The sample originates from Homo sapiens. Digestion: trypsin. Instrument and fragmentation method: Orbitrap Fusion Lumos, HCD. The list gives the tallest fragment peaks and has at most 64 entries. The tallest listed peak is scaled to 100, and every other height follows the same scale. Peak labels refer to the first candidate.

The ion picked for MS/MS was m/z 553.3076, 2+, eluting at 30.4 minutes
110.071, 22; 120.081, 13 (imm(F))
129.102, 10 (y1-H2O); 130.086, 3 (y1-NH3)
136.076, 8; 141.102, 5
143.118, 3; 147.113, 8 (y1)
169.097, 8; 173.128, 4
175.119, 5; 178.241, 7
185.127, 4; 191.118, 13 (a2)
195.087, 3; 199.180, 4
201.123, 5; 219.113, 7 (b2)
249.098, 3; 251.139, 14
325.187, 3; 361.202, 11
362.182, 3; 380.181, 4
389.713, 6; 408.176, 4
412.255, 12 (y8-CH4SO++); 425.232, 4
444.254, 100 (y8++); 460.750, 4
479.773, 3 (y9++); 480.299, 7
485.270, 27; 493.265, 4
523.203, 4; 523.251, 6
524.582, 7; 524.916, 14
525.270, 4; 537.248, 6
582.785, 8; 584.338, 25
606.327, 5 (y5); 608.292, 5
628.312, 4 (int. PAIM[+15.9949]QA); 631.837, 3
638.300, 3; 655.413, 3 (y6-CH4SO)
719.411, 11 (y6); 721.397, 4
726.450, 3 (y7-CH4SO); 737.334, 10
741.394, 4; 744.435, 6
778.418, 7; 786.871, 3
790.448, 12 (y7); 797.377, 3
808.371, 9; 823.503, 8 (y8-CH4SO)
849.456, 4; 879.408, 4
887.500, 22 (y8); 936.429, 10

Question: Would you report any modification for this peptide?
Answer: Yes. Present: oxidation on M6.

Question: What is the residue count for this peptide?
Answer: Length: 10 residues.

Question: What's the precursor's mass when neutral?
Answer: From (m/z − 1.00728) × 2 we get 1104.601 Da.

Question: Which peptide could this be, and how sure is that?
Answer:
1. FAPAIM[+15.9949]QALK 0.99